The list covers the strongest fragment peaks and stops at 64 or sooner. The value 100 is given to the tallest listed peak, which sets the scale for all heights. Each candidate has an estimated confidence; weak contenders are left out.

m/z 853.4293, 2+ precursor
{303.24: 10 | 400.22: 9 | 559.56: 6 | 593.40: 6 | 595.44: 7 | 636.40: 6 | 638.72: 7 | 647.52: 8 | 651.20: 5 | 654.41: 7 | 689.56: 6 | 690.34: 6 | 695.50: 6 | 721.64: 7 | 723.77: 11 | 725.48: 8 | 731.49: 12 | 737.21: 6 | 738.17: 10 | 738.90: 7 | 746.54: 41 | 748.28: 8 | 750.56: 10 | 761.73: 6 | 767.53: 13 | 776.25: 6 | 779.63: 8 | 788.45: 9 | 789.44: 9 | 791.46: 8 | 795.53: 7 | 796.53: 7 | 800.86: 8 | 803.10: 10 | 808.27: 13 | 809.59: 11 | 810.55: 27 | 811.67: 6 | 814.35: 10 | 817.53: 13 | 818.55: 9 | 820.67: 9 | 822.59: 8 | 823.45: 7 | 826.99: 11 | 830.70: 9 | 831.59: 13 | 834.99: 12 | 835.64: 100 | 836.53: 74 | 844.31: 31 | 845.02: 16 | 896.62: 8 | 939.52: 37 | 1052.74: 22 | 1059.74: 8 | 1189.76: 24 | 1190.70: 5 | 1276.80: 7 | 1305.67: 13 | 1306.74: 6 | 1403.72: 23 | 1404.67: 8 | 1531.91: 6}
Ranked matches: {"TINTSHIEYQTDKR": "very high"}
Mods: none; Chemical formula: C72H116N22O26; Theoretical neutral mass: 1704.8431 Da; Explained intensity: 39%; Bond coverage: 11 of 13; From protein: Elongation factor Tu (tuf, A6QEK0); Protein positions: 62-75; Precursor neutral mass: 1704.844 Da
Ions assigned: 746.54 -> y12(2+) | 939.52 -> y7 | 844.31 -> parent-H2O(2+) | 810.55 -> y6 | 1189.76 -> y9 | 1403.72 -> b12 | 1052.74 -> y8 | 767.53 -> b7 | 803.10 -> y13(2+) | 303.24 -> y2 | 750.56 -> b7-NH3 | 647.52 -> y5 | 1404.67 -> b12 M+1 | 1059.74 -> b9 | 896.62 -> b8 | 1276.80 -> y10 | 654.41 -> b6 | 595.44 -> y9(2+) | 689.56 -> y11(2+) | 1531.91 -> b13 | 811.67 -> y6 M+1 | 636.40 -> b6-H2O | 1190.70 -> y9 M+1

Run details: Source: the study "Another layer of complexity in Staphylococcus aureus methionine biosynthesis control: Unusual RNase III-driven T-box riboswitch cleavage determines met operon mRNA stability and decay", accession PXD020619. The specimen is from Staphylococcus aureus subsp. aureus str. Newman. Digest: trypsin. How were the ions fragmented? By CID. Low-resolution MS/MS; allow 0.5 m/z on fragment masses.